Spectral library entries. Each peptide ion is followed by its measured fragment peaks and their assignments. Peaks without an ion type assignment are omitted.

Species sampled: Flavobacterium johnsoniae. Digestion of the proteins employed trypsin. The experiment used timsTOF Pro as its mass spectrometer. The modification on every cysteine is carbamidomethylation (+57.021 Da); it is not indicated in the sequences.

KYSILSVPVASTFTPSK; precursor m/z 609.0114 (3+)
331.201 0.047 <y3>
387.233 0.059 <b7-H2O^2>
558.306 0.026 <y11-H2O^2>
579.315 0.090 <y5>
674.387 0.220 <b6-H2O>
680.363 0.058 <y6>
692.400 0.151 <b6>
767.393 0.285 <y7>
791.467 0.670 <b7>
838.432 0.537 <y8>
937.494 0.123 <y9>
1034.547 1.000 <y10>
Estimated confidence: 0.99

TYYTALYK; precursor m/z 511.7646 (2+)
237.123 0.138 <a2>
286.176 0.027 <internal-TAL>
310.178 0.070 <y2>
348.194 0.029 <internal-ALY>
410.167 0.027 <b3-H2O>
423.255 0.073 <y3>
461.244 0.021 <y7^2>
494.294 0.057 <y4>
577.345 0.020 <y5-H2O>
595.346 0.300 <y5>
741.395 0.040 <y6-NH3>
758.408 1.000 <y6>
921.479 0.048 <y7>
Estimated confidence: 0.99

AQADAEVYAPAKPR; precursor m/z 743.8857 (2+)
386.162 0.184 <b4>
457.206 0.179 <b5>
568.358 1.000 <y5>
586.257 0.203 <b6>
639.394 0.936 <y6>
667.305 0.082 <b7-H2O>
699.864 0.075 <y13-NH3^2>
802.462 0.810 <y7>
820.391 0.104 <a8>
848.365 0.147 <b8>
901.540 0.202 <y8>
919.401 0.089 <b9>
1030.574 0.552 <y9>
1101.610 0.125 <y10>
1198.608 0.065 <y11-H2O>
1216.622 0.292 <y11>
1287.684 0.189 <y12>
Estimated confidence: 0.99